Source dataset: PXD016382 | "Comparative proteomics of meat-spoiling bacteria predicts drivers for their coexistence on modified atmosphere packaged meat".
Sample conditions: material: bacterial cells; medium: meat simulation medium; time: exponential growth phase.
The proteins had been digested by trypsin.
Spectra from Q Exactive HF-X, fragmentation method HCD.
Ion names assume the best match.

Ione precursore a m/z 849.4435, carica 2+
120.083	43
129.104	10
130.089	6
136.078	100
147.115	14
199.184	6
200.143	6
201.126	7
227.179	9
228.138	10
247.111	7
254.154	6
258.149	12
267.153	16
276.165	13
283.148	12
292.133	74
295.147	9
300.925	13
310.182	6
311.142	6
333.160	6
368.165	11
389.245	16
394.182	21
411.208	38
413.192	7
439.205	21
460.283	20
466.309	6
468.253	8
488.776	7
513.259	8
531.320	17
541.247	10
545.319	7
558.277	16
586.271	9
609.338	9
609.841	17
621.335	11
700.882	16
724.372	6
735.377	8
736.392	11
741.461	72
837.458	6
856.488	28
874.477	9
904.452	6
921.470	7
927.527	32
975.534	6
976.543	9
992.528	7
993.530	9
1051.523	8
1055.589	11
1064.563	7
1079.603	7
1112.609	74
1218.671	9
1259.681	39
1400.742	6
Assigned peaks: 147.115 = y1 | 389.245 = y3 | 460.283 = y4 | 531.320 = y5 | 741.461 = y7 | 856.488 = y8 | 927.527 = y9 | 1055.589 = y10 | 1112.609 = y11 | 1259.681 = y12 | 292.133 = b3 | 439.205 = b4 | 586.271 = b5 | 129.104 = y1-H2O | 130.089 = y1-NH3 | 258.149 = y2-H2O | 621.335 = y12-H2O++ | 411.208 = a4 | 558.277 = a5 | 267.153 = int FF-CO | 283.148 = int YF-CO | 295.147 = int FF | 311.142 = int YF | 333.160 = int FGQ | 368.165 = int GYF | 466.309 = int PLAAI | 120.083 = immonium F | 136.078 = immonium Y
Match: AGYFFGQADPLAAIEK
Certainty: 99%
Mods: none | Formula: C80H116N18O23 | Monoisotopic mass: 1696.8461 Da | Share of listed intensity explained: 70%